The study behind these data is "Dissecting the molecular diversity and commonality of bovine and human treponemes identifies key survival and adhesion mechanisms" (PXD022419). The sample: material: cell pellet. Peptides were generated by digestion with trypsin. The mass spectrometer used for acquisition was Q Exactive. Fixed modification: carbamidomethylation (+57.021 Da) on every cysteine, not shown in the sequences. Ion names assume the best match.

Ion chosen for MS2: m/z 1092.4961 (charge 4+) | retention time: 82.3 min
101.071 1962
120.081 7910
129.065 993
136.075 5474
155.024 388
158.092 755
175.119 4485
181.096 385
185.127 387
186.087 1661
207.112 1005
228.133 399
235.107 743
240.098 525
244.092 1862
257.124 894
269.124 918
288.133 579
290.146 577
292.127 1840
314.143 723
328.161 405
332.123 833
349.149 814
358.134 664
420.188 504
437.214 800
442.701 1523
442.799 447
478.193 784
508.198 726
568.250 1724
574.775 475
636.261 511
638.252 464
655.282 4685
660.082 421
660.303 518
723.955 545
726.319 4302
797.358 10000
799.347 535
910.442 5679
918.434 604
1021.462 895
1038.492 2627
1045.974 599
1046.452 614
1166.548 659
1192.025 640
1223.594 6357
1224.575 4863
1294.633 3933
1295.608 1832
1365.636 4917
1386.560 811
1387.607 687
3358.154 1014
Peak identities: y_7 at 797.358, immonium F at 120.081, y_11 at 1223.594, y_8 at 910.442, immonium Y at 136.075, y_13 at 1365.636, y_5 at 655.282, y_1 at 175.119, y_6 at 726.319, y_12 at 1294.633, y_9 at 1038.492, immonium Q at 101.071, NE internal at 244.092, YQ internal at 292.127, y_4 at 568.250, AN internal at 186.087, a_2 at 207.112, AG internal at 129.065, y_9-NH3 at 1021.462, QQ internal at 257.124, b_3-NH3 at 332.123, b_3 at 349.149, y_3 at 437.214, b_4 at 478.193, y_1-NH3 at 158.092, b_2 at 235.107, GQQ internal at 314.143, b_24(2+) at 1387.607, NEN internal at 358.134, y_10 at 1166.548, b_18(2+) at 1045.974, y_2 at 290.146, y_3-NH3 at 420.188, y_10-H2O(2+) at 574.775, y_5-NH3 at 638.252, AAGQ internal at 328.161, NL internal at 228.133, IA internal at 185.127
Peptide: YANENLGTNIEM(ox)HPEDFVYQGTFSDIAAGQQIAASMFDR
Confidence in the match: 90%
Lower-ranked matches: none close
PTMs: oxidation on M12
Molecular formula: C190H280N50O65S2
Precursor mass error: -0.7 ppm
Share of listed intensity explained: 82%
Stretches of unproven order: Y1-A2, N5-V18, Y19-S24, D25-I26